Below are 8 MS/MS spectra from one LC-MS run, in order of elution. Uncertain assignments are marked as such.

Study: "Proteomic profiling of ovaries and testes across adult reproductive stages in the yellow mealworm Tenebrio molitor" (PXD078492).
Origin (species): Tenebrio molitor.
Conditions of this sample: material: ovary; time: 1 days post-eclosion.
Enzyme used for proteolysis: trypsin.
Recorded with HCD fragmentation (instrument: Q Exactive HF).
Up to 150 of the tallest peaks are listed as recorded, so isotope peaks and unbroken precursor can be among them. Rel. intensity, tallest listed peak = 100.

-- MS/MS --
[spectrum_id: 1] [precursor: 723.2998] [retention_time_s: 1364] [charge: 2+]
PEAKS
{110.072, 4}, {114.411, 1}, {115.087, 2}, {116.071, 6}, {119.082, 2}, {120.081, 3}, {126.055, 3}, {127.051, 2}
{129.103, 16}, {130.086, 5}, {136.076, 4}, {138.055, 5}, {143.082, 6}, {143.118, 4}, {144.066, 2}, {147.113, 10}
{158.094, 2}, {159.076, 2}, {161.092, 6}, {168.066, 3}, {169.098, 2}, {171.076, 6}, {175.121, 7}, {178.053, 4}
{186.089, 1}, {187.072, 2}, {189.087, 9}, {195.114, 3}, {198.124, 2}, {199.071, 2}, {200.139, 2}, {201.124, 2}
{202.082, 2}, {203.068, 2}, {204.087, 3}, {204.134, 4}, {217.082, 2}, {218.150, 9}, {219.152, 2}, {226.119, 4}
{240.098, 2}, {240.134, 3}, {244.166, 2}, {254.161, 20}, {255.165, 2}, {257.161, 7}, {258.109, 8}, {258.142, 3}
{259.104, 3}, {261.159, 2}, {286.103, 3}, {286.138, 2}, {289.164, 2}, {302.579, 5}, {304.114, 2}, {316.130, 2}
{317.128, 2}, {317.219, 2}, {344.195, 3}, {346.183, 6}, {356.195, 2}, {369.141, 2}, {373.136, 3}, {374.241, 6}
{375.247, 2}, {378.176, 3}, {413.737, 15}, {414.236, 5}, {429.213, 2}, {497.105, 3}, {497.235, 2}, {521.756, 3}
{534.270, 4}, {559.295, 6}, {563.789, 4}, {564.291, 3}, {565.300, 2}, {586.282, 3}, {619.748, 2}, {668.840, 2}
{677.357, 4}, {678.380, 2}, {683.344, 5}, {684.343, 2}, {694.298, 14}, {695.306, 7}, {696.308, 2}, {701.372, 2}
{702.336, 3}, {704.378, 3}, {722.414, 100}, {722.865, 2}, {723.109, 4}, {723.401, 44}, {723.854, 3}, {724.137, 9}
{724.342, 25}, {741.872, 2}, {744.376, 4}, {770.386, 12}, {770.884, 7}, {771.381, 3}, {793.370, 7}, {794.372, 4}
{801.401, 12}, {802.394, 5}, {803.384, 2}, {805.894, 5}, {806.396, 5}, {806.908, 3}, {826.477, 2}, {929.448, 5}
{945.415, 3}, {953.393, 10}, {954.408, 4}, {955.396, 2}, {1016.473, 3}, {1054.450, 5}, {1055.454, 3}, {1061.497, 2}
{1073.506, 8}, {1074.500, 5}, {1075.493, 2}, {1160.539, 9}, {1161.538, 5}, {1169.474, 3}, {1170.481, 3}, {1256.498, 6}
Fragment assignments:
147.113: y(1)+
218.150: y(2)+
317.219: y(3)+
374.241: y(4)+
534.270: y(5)+
694.298: y(6)+
793.370: y(7)+
953.393: y(8)+
1054.450: y(9)+
1169.474: y(10)+
1256.498: y(11)+
189.087: b(2)+
129.103: y(1)-H2O+
130.086: y(1)-NH3+
200.139: y(2)-H2O+
201.124: y(2)-NH3+
619.748: y(11)-H2O++
171.076: b(2)-H2O+
258.109: b(3)-H2O+
373.136: b(4)-H2O+
161.092: a(2)+
286.103: int(TSD-H2O)
304.114: int(TSD)
317.128: int(C(+57.02)GV)
219.152: y(2)+ 13C
375.247: y(4)+ 13C
695.306: y(6)+ 13C
696.308: y(6)+ 13C2
794.372: y(7)+ 13C
1055.454: y(9)+ 13C
1170.481: y(10)+ 13C
Top candidate: STSDTC(+57.02)VC(+57.02)C(+57.02)GVAK as its M+1 isotope 0.99

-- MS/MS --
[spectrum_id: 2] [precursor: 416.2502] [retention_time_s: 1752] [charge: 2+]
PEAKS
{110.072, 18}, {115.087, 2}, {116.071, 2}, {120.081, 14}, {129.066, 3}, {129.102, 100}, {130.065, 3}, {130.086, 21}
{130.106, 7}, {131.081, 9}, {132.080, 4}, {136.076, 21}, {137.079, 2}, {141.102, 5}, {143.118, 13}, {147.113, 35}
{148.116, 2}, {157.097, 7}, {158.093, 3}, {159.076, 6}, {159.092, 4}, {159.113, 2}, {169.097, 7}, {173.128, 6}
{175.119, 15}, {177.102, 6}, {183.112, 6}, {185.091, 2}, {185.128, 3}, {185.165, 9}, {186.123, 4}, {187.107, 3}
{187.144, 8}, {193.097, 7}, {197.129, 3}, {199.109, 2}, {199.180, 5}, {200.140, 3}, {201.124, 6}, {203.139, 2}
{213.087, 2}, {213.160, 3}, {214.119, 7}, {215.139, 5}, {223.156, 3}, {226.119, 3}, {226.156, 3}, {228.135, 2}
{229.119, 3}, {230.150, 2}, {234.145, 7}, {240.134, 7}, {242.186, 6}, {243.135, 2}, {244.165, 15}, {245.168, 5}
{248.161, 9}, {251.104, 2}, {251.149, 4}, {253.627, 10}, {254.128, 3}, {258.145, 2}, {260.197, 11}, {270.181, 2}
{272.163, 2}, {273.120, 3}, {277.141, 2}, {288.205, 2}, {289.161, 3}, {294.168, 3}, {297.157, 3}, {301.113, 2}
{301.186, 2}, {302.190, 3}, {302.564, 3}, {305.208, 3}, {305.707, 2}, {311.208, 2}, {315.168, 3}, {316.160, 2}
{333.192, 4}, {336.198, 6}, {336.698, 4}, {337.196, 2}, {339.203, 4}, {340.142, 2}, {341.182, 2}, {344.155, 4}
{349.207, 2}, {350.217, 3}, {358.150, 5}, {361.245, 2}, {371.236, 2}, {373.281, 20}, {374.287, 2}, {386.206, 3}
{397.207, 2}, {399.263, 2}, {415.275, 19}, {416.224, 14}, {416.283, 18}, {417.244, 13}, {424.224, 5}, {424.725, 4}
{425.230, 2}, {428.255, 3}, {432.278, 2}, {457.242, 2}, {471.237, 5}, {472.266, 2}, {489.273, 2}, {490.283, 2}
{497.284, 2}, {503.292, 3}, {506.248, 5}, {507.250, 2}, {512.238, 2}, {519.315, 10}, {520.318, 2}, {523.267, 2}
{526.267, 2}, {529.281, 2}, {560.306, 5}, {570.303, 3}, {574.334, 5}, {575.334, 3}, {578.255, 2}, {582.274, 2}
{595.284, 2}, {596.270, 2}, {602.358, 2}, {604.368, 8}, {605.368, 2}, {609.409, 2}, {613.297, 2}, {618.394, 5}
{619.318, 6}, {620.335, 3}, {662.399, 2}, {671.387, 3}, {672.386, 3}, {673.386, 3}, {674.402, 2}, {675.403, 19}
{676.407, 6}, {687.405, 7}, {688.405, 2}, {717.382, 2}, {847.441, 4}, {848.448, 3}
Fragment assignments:
147.113: y(1)+
248.161: y(2)+
361.245: y(3)+
432.278: y(4)+
519.315: y(5)+
675.403: y(7)+
157.097: b(1)+
214.119: b(2)+
130.086: y(1)-NH3+
230.150: y(2)-H2O+
129.102: a(1)+
186.123: a(2)+
240.134: int(VSA-H2O)
258.145: int(VSA)
272.163: int(SAL)
315.168: int(GVSA)
130.106: a(1)+ 13C
148.116: y(1)+ 13C
520.318: y(5)+ 13C
676.407: y(7)+ 13C
Top candidate: (+57.02)-VGVSALTK 0.85 or none of these 0.15

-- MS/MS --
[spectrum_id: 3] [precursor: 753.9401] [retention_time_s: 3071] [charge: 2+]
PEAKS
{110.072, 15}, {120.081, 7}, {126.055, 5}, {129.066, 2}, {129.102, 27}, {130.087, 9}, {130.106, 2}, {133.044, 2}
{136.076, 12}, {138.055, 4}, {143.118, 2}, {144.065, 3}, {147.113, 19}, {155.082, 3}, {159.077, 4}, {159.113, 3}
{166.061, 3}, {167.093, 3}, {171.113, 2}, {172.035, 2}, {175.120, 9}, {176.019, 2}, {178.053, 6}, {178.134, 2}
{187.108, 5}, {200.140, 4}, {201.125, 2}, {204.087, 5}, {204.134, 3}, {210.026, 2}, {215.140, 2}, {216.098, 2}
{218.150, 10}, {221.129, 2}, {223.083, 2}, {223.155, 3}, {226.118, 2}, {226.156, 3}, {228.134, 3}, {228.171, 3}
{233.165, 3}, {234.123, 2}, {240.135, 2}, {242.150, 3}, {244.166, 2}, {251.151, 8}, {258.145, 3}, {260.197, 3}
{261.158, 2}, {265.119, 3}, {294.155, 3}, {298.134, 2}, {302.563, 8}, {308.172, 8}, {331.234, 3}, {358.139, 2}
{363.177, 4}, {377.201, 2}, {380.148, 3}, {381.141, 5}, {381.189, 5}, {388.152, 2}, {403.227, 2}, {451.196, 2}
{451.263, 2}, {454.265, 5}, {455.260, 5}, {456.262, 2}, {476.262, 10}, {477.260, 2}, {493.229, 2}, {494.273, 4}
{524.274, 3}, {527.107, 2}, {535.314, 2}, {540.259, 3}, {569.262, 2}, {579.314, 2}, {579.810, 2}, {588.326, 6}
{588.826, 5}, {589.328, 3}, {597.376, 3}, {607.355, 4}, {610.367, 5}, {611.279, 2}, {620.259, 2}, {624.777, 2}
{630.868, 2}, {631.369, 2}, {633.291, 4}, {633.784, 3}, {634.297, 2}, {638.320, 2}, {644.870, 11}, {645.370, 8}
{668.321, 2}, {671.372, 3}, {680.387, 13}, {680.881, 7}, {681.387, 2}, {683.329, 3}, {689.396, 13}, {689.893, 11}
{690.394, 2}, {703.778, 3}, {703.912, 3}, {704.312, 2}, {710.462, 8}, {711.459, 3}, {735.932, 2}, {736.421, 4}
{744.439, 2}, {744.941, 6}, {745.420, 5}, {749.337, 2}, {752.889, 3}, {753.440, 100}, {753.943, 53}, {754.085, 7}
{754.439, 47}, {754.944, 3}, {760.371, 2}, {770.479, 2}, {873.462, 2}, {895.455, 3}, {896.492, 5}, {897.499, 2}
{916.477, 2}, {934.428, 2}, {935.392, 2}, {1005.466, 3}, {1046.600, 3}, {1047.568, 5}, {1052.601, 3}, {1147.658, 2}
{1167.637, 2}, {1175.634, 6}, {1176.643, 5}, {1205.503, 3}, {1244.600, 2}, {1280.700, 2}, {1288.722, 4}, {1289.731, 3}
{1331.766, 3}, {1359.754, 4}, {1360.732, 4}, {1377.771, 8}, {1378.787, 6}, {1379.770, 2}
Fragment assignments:
147.113: y(1)+
218.150: y(2)+
331.234: y(3)+
896.492: y(8)+
1052.601: y(9)+
1167.637: y(10)+
1280.700: y(11)+
1377.771: y(12)+
689.396: y(12)++
226.156: b(2)+
454.265: b(4)+
610.367: b(5)+
1046.600: b(9)+
1175.634: b(10)+
588.326: b(10)++
1288.722: b(11)+
644.870: b(11)++
1359.754: b(12)+
680.387: b(12)++
129.102: y(1)-H2O+
130.087: y(1)-NH3+
200.140: y(2)-H2O+
201.125: y(2)-NH3+
1360.732: y(12)-NH3+
680.881: y(12)-NH3++
579.314: b(10)-H2O++
579.810: b(10)-NH3++
671.372: b(12)-H2O++
1331.766: a(12)+
744.439: parent-H2O++
753.440: parent++
130.106: y(1)-H2O+ 13C
588.826: b(10)++ 13C
589.328: b(10)++ 13C2
645.370: b(11)++ 13C
681.387: y(12)-NH3++ 13C
689.893: y(12)++ 13C
690.394: y(12)++ 13C2
744.941: parent-H2O++ 13C
753.943: parent++ 13C
754.439: parent++ 13C2
754.944: parent++ 13C3
897.499: y(8)+ 13C
1176.643: b(10)+ 13C
1289.731: b(11)+ 13C
Top candidate: KPLDRPPLEELAK as its M+1 isotope 0.99

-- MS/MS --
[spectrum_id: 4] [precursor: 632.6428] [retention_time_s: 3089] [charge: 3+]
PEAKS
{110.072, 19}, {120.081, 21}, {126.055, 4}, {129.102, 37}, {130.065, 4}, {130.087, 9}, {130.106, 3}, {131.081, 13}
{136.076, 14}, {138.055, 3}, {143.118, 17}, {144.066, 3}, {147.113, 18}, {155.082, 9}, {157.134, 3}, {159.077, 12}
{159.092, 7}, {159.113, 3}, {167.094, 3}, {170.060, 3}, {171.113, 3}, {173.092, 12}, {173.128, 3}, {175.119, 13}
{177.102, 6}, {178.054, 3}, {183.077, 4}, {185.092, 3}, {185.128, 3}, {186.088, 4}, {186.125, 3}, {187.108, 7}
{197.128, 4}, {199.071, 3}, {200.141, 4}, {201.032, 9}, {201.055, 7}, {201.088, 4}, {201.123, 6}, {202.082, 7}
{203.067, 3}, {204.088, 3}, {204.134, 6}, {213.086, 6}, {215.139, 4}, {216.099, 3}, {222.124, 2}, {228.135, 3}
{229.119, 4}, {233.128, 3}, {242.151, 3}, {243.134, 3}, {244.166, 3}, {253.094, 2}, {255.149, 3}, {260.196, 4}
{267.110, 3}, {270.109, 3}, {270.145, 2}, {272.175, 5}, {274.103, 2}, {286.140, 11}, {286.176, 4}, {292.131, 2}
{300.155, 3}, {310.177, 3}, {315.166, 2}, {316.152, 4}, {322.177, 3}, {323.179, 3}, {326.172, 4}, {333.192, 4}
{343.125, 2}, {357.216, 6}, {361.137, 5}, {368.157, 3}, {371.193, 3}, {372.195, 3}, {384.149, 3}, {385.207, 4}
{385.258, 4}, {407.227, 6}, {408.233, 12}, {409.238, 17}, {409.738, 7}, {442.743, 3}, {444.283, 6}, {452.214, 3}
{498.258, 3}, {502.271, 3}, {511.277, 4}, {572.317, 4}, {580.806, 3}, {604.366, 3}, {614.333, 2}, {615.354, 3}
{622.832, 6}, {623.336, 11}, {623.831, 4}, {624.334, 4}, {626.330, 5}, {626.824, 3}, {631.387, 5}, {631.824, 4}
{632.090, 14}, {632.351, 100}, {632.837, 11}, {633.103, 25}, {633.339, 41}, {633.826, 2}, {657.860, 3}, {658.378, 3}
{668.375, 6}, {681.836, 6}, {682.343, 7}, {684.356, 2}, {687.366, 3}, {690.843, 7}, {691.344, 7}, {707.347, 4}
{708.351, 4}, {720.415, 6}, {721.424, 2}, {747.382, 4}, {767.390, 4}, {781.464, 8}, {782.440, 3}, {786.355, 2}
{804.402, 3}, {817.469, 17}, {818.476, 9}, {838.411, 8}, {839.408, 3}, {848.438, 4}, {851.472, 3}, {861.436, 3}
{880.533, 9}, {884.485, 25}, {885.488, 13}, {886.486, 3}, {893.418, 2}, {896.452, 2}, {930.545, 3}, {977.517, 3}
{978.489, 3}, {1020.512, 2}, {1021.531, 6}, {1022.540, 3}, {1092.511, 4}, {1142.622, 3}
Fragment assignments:
175.119: y(1)+
658.378: y(6)+
884.485: y(8)+
442.743: y(8)++
1021.531: y(9)+
511.277: y(9)++
626.330: y(11)++
690.843: y(12)++
747.382: y(13)++
804.402: y(14)++
201.088: b(2)+
385.207: y(7)-H2O++
502.271: y(9)-H2O++
681.836: y(12)-H2O++
183.077: b(2)-H2O+
270.109: b(3)-H2O+
384.149: b(4)-H2O+
173.092: a(2)+
110.072: imm(H)
682.343: y(12)-H2O++ 13C
691.344: y(12)++ 13C
885.488: y(8)+ 13C
886.486: y(8)+ 13C2
1022.540: y(9)+ 13C
Top candidate: EASNIETEHPEEAAVIR as its M+1 isotope 0.98

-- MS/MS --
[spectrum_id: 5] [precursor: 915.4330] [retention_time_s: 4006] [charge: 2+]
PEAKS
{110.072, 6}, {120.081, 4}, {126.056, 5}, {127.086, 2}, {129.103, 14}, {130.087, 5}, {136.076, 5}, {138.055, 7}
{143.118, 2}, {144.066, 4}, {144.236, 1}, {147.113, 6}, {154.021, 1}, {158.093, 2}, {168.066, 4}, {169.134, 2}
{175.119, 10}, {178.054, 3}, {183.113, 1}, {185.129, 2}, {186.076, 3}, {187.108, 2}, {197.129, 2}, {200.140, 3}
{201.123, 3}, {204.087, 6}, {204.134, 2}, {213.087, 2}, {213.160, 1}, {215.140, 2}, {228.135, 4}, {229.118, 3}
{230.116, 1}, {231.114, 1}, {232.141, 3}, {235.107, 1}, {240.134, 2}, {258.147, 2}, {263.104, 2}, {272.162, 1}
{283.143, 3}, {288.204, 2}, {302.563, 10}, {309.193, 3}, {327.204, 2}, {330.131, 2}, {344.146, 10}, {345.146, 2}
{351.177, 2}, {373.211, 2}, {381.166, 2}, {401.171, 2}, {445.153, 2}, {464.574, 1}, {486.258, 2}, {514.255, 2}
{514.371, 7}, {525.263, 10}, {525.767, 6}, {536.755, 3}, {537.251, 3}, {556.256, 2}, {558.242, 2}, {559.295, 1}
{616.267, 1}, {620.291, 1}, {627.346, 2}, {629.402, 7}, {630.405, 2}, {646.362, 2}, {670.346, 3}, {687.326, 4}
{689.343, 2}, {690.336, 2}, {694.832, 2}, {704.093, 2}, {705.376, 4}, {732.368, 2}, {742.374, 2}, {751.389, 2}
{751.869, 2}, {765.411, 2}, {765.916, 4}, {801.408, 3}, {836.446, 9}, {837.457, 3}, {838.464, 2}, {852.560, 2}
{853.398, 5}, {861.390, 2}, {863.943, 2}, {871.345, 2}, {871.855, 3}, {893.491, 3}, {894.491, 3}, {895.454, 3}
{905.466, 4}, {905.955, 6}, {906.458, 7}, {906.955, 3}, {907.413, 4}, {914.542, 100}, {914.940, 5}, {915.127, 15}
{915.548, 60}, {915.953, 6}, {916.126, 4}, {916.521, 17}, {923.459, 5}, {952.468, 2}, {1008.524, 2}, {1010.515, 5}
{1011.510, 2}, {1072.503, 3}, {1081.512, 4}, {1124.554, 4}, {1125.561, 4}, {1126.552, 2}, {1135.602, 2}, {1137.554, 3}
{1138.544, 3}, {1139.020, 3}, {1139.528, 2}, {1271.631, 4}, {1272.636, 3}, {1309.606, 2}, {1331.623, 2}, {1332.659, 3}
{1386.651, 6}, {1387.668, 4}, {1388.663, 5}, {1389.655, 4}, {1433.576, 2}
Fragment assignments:
147.113: y(1)+
836.446: y(7)+
1010.515: y(9)+
1124.554: y(10)+
1271.631: y(11)+
1386.651: y(12)+
229.118: b(2)+
344.146: b(3)+
558.242: b(5)+
129.103: y(1)-H2O+
130.087: y(1)-NH3+
905.466: y(8)-H2O+
906.458: y(8)-NH3+
201.123: a(2)+
330.131: int(DDV)
445.153: int(DDVD)
120.081: imm(F)
345.146: b(3)+ 13C
1011.510: y(9)+ 13C
1125.561: y(10)+ 13C
1272.636: y(11)+ 13C
Top candidate: IDDVDFNSSPESTFKK as its M+1 isotope 0.99

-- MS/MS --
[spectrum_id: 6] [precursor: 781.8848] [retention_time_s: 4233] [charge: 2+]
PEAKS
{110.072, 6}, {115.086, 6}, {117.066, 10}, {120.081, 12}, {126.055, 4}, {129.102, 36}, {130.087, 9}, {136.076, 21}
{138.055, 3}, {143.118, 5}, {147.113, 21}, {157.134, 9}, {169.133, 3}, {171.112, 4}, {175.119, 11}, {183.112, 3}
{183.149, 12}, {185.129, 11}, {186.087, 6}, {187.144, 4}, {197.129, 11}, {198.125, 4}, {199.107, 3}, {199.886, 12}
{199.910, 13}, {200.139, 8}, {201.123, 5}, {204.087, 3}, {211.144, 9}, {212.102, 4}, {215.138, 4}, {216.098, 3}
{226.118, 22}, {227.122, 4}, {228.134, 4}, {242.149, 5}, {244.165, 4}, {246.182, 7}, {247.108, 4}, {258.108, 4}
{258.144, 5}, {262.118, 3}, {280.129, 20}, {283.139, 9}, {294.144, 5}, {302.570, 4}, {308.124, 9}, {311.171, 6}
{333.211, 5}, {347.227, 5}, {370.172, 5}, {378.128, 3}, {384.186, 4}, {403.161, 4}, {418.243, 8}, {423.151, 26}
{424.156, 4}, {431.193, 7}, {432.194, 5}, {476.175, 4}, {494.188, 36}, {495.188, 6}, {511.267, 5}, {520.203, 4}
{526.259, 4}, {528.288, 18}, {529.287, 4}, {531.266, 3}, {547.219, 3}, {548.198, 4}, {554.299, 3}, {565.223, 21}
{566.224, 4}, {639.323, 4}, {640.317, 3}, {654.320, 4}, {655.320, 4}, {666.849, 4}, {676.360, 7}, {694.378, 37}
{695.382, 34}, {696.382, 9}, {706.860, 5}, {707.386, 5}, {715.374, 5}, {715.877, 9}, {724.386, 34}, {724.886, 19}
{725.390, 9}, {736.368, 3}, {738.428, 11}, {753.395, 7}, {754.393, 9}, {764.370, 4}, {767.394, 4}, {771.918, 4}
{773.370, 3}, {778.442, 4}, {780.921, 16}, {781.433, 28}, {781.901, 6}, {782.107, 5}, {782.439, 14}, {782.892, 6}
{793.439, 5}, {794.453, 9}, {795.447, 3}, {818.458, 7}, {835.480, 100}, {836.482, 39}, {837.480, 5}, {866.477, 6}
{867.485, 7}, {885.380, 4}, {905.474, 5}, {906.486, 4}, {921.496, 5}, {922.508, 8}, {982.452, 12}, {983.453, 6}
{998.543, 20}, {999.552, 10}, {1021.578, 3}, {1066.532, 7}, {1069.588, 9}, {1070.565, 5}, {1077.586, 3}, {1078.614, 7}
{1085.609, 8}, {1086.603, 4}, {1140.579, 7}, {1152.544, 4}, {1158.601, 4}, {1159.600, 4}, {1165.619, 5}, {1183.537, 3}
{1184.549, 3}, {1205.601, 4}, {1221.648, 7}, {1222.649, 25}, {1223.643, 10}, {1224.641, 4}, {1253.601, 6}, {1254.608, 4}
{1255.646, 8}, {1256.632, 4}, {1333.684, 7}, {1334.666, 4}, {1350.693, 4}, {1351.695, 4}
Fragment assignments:
175.119: y(1)+
528.288: y(4)+
738.428: y(6)+
835.480: y(7)+
418.243: y(7)++
998.543: y(8)+
1069.588: y(9)+
1255.646: y(11)+
308.124: b(2)+
423.151: b(3)+
494.188: b(4)+
565.223: b(5)+
511.267: y(4)-NH3+
818.458: y(7)-NH3+
476.175: b(4)-H2O+
547.219: b(5)-H2O+
117.066: a(1)+
280.129: a(2)+
773.370: parent-NH3++
258.108: int(DAA)
136.076: imm(Y)
424.156: b(3)+ 13C
495.188: b(4)+ 13C
529.287: y(4)+ 13C
566.224: b(5)+ 13C
836.482: y(7)+ 13C
837.480: y(7)+ 13C2
999.552: y(8)+ 13C
Top candidate: (+57.02)-SYDAAYPPLPQQR 0.75 or none of these 0.25

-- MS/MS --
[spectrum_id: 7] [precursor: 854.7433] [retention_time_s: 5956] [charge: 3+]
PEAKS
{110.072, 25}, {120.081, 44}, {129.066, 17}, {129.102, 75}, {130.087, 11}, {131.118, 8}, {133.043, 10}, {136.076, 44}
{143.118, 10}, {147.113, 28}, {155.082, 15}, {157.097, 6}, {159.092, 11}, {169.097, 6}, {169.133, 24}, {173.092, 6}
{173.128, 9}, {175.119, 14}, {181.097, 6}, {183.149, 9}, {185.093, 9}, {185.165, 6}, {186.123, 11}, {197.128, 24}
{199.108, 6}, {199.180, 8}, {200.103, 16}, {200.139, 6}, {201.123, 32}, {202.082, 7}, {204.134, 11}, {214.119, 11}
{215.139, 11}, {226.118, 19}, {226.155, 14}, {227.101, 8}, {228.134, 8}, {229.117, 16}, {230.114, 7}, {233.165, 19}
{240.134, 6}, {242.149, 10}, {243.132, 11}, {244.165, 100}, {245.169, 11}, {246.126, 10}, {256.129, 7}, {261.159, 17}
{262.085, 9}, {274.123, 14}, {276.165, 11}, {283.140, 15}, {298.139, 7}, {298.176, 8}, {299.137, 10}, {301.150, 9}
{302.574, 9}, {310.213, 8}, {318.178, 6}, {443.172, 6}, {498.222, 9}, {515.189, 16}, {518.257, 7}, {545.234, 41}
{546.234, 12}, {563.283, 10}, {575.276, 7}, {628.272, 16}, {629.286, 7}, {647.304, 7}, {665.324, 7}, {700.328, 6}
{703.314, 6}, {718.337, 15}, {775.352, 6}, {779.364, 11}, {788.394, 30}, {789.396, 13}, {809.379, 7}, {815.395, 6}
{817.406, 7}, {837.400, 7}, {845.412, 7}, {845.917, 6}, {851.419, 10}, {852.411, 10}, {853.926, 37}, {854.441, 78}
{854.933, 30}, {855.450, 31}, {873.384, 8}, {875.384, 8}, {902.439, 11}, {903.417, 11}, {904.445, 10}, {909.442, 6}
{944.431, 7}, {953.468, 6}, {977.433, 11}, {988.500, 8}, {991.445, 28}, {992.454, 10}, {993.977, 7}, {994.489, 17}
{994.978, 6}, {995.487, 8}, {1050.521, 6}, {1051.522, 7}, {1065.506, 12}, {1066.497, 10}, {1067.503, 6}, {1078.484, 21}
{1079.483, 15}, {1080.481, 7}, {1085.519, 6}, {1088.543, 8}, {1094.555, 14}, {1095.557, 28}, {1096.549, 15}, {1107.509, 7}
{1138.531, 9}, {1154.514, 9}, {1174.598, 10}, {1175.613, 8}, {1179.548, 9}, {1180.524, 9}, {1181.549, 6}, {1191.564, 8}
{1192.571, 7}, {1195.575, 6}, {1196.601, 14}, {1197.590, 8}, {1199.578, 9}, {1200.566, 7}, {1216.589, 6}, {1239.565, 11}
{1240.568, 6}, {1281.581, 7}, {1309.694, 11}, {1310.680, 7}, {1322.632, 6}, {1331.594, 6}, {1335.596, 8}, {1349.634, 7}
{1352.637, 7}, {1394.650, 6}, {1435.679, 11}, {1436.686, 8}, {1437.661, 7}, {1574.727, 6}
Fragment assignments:
147.113: y(1)+
244.165: y(2)+
563.283: y(5)+
788.394: y(7)+
902.439: y(8)+
1065.506: y(9)+
1322.632: y(12)+
1437.661: y(13)+
1574.727: y(14)+
993.977: y(18)++
1050.521: y(19)++
1216.589: y(22)++
129.066: b(2)+
200.103: b(3)+
301.150: b(4)+
129.102: y(1)-H2O+
130.087: y(1)-NH3+
226.155: y(2)-H2O+
283.140: b(4)-H2O+
443.172: b(5)-H2O+
230.114: int(GAT)
545.234: int(PQGFD)
110.072: imm(H)
120.081: imm(F)
133.043: imm(C(cam))
136.076: imm(Y)
245.169: y(2)+ 13C
546.234: int(PQGFD) 13C
789.396: y(7)+ 13C
Top candidate: AGATC(+57.02)IGILEHDGSIYNPQGFDPK as its M+2 isotope 0.90

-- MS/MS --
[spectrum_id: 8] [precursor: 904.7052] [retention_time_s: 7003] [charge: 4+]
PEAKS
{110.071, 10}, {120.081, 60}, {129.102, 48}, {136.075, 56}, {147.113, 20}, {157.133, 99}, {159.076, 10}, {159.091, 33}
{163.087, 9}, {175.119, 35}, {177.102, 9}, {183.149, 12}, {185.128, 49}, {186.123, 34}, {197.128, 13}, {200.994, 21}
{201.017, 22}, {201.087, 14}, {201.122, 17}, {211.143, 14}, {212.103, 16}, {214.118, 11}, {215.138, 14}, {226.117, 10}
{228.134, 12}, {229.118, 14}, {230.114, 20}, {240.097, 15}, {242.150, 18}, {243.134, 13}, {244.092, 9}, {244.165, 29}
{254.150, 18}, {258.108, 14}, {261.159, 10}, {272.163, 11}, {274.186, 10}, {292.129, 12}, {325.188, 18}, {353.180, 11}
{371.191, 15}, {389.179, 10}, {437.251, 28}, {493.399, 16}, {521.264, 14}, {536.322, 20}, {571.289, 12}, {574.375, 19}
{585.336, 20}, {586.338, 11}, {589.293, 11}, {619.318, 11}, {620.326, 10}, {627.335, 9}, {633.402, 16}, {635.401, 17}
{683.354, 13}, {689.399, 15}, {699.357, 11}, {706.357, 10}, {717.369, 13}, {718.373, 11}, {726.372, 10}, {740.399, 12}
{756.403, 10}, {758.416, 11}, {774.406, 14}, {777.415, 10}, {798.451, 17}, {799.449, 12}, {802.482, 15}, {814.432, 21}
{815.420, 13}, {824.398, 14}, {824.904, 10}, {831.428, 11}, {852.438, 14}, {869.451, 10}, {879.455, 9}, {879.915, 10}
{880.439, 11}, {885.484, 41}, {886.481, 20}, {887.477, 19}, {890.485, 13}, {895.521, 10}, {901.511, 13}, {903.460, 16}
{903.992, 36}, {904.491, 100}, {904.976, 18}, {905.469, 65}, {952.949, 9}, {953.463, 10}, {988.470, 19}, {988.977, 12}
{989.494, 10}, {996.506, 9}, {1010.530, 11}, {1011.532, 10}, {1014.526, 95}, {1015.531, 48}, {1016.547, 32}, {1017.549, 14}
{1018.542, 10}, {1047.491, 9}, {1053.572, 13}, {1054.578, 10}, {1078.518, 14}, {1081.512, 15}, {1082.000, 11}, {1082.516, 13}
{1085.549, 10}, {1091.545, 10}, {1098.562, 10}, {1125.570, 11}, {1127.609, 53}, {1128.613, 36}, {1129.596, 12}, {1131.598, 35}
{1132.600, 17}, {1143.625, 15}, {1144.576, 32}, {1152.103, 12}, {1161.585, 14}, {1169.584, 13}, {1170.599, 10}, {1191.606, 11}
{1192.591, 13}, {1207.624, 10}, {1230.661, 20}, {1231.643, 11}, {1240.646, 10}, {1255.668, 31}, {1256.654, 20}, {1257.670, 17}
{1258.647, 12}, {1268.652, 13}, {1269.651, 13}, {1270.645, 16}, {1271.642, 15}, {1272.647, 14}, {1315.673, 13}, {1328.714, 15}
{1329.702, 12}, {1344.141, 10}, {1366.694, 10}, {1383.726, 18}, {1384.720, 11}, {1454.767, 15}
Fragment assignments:
175.119: y(1)+
574.375: y(5)+
689.399: y(6)+
802.482: y(7)+
1131.598: y(10)+
1230.661: y(11)+
824.398: y(14)++
952.949: y(16)++
988.470: y(17)++
1081.512: y(18)++
1344.141: y(23)++
185.128: b(2)+
272.163: b(3)+
814.432: b(9)+
1192.591: b(22)++
879.915: y(15)-NH3++
254.150: b(3)-H2O+
325.188: b(4)-H2O+
157.133: a(2)+
244.165: a(3)+
212.103: int(SAA-H2O)
230.114: int(SAA)
242.150: int(AAV)
110.071: imm(H)
120.081: imm(F)
159.091: imm(W)
824.904: y(14)++ 13C
988.977: y(17)++ 13C
1132.600: y(10)+ 13C
Top candidate: AISAAELSALHFAAVWAEQC(+57.02)EQVDDVLDALSKR as its M+2 isotope 0.90